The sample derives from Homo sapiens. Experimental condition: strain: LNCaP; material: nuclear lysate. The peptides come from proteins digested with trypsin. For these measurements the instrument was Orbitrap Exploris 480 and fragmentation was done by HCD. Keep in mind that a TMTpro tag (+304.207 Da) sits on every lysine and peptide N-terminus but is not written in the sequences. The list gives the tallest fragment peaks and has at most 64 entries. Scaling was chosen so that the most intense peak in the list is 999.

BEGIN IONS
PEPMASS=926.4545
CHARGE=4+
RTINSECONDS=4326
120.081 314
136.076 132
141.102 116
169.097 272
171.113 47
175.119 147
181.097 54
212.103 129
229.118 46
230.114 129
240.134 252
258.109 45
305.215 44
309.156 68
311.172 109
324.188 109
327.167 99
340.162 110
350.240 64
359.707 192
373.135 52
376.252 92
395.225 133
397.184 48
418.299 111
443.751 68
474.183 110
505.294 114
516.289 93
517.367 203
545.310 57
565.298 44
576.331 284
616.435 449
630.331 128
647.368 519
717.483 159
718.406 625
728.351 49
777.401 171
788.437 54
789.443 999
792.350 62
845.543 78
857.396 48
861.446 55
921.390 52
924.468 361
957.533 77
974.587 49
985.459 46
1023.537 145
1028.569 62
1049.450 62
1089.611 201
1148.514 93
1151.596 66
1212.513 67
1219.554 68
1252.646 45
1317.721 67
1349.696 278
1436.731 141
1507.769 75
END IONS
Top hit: AEAAAAPAAASGPNQMSFTFASPTQVFFNGANVR [confident]
PTMs: only the fixed ones; Precursor mass error: -9.0 ppm; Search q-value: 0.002; Source protein: ATP synthase F(1) complex subunit delta, mitochondrial (ATP5F1D, P30049); Residues: 23-56; Neutral mass: 3701.789 Da
What each peak is:
mz,ion
120.081,imm. F
141.102,internal AP-28
169.097,internal AP
175.119,y1
212.103,internal PN
230.114,internal TQ
240.134,internal AAP
305.215,tag ion
309.156,internal PTQ-18
311.172,internal AAAP
327.167,internal PTQ
340.162,internal PNQ
376.252,b1
397.184,internal GPNQ
505.294,b2
516.289,y5
576.331,b3
630.331,y6
647.368,b4
718.406,b5
777.401,y7
789.443,b6
924.468,y8
957.533,b8
1023.537,y9
1028.569,b9
1151.596,y10
1252.646,y11
1349.696,y12
1436.731,y13
1507.769,y14